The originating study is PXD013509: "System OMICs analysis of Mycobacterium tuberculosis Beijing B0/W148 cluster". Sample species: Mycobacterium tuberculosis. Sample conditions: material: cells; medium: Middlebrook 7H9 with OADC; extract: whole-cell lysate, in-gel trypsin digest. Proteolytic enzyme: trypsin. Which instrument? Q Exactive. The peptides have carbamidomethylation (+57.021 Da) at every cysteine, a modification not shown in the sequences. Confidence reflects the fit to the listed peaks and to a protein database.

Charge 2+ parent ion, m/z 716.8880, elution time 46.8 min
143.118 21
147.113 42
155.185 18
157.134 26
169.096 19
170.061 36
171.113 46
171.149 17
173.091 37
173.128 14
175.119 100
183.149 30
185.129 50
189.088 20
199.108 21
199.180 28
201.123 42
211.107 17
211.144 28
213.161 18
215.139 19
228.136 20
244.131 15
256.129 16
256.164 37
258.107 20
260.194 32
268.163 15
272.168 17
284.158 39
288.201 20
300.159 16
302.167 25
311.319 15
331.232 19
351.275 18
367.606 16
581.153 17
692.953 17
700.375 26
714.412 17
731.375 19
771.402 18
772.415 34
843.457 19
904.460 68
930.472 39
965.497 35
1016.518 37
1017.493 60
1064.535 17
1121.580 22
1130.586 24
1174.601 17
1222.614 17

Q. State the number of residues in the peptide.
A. Residues: 13.

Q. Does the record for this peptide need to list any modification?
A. Modifications to report: none.

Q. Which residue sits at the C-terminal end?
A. It is lysine (K).

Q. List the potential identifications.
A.
1. LPTGVKDEFDALK, probability 99%

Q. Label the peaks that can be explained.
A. y1 at 147.113, y2 at 260.194, y3 at 331.232, y8 at 965.497, y10 at 1121.580, y11 at 1222.614, b2 at 211.144, a2 at 183.149

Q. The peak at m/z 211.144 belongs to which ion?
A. The peak at m/z 211.144 is b2: the first 2 residues (LP), charge 1+.